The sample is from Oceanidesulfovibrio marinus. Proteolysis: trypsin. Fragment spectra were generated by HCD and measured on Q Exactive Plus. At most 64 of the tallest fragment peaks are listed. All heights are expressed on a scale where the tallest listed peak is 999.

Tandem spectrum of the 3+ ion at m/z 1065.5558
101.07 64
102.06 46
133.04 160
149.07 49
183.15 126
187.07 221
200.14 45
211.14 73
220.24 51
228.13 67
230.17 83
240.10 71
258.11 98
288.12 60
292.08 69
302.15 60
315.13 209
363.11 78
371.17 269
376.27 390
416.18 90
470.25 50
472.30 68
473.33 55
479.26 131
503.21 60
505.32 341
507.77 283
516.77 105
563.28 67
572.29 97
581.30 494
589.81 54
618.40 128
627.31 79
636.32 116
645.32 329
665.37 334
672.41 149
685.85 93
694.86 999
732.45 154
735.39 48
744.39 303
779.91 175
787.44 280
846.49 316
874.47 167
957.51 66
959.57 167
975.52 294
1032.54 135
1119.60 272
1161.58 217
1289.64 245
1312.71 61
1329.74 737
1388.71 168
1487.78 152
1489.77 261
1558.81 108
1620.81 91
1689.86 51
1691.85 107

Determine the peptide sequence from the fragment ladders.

The 3+ precursor at m/z 1065.5558 corresponds to a neutral mass of 3193.646 Da.

y ions: C-terminus first, starting mass water plus a proton (19.018):
y1 376.27: +357.25 = K(+229.16)
y2 505.32: +129.05 = E
y3 618.40: +113.08 = L/I
y4 732.45: +114.05 = N
y5 846.49: +114.04 = N
y6 959.57: +113.08 = L/I
y7 1119.60: +160.03 = C(+57.02)
y9 1329.74: +210.14 = a gap that may be L/I + P (this step gives no order)
y10 1489.77: +160.03 = C(+57.02)
Remainder from the last y ion to MH+: 1704.88 = a gap, left open

Take a proton (1.007) as the start and read the b series from the N-terminus:
b2 472.30: +471.29 = a gap that may be E + L/I, after taking off the terminal +229.16 (this step gives no order)
b4 672.41: +200.11 = a gap that may be L/I + S, or T + V (this step gives no order)
b5 787.44: +115.03 = D
b6 874.47: +87.03 = S
b7 975.52: +101.05 = T
b8 1032.54: +57.02 = G
b9 1161.58: +129.04 = E
b10 1289.64: +128.06 = Q
b11 1388.71: +99.07 = V
b12 1487.78: +99.07 = V
b13 1558.81: +71.03 = A

Across the two ladders, b 1558.81 to the complement of y 1489.77: 147.08 = M(+15.99)

What the steps support is <471.29><200.11>DSTGEQVVAM(+15.99)C(+57.02)<210.14>C(+57.02)LNNLEK(+229.16); they leave the rest open. Any L could be I.

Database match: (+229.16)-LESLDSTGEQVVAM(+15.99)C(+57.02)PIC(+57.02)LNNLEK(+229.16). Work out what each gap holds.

(+229.16)-LE weighs 471.290, for the gap of 471.29.
SL weighs 200.116, for the gap of 200.11.
PI weighs 210.137, for the gap of 210.14.
Whole peptide: calculated 3193.607 Da, measured 3193.646.

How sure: 90%
Fragment matches: imm Q at 101.07, imm E at 102.06, imm C(cam) at 133.04, PI-CO internal at 183.15, GE internal at 187.07, QV-CO internal at 200.14, PI internal at 211.14, QV internal at 228.13, intact tag at 230.17, EQ-H2O internal at 240.10, EQ internal at 258.11, TGE internal at 288.12, GEQ internal at 315.13, C(+57.02)PI internal at 371.17, y1 at 376.27, TGEQ internal at 416.18, b2 at 472.30, y2 at 505.32, y3 at 618.40, y9^2+ at 665.37, b4 at 672.41, y4 at 732.45, b5 at 787.44, y5 at 846.49, b6 at 874.47, b7-H2O at 957.51, y6 at 959.57, b7 at 975.52, b8 at 1032.54, y7 at 1119.60, b9 at 1161.58, b10 at 1289.64, y9-NH3 at 1312.71, y9 at 1329.74, b11 at 1388.71, b12 at 1487.78, y10 at 1489.77, b13 at 1558.81